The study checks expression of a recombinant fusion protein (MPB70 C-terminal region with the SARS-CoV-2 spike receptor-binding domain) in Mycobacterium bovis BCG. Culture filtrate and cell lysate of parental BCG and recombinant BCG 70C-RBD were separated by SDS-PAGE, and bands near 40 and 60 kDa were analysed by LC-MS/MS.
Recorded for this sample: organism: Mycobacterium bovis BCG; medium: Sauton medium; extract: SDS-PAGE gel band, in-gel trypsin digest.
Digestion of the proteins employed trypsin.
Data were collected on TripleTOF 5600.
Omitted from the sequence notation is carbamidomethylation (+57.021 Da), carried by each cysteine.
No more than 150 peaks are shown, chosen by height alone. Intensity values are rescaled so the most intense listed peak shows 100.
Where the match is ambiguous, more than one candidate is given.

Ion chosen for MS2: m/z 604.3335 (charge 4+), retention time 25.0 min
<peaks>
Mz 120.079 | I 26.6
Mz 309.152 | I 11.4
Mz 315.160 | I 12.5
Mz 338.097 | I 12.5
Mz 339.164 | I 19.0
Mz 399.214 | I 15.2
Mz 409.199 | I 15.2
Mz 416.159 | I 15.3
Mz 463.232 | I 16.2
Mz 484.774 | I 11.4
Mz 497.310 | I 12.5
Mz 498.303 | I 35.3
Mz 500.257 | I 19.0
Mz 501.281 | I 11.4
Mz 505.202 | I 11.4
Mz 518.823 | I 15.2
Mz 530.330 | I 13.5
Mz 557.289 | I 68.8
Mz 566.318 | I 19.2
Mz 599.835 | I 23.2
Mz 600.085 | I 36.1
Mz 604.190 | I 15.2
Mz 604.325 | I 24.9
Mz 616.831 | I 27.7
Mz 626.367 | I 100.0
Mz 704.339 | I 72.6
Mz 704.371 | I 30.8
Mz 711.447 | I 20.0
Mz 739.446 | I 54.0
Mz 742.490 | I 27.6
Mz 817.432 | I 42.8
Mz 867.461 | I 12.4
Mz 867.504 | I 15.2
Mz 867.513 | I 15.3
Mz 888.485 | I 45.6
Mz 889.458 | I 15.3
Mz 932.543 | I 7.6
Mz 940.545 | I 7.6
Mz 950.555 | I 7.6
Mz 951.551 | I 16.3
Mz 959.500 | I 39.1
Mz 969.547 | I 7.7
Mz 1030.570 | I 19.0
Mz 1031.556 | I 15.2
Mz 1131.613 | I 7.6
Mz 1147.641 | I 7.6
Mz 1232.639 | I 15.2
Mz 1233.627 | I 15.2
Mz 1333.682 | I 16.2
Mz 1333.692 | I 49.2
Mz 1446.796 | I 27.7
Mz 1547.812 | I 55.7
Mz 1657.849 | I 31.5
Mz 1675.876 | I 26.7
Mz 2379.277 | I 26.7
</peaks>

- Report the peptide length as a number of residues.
  The peptide is 22 residues long.

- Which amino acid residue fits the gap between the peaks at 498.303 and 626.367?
  Delta = 128.064; match: glutamine (Q) (residue mass 128.059).

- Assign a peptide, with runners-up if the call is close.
  VRLEQLQTLTTTAAALFGTSHR 0.99

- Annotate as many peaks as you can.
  [(120.079, "b2-NH3++"), (399.214, "y3+"), (484.774, "b8++"), (498.303, "b4+"), (500.257, "y4+"), (557.289, "y5+"), (599.835, "prec-H2O++++"), (600.085, "prec-NH3++++"), (616.831, "y12++"), (626.367, "b5+"), (704.339, "y6+"), (711.447, "a6+"), (739.446, "b6+"), (817.432, "y7+"), (867.504, "b7+"), (888.485, "y8+"), (950.555, "b8-H2O+"), (959.500, "y9+"), (1131.613, "y11+"), (1232.639, "y12+"), (1333.682, "y13+"), (1446.796, "y14+"), (1547.812, "y15+"), (1657.849, "y16-H2O+"), (1675.876, "y16+")]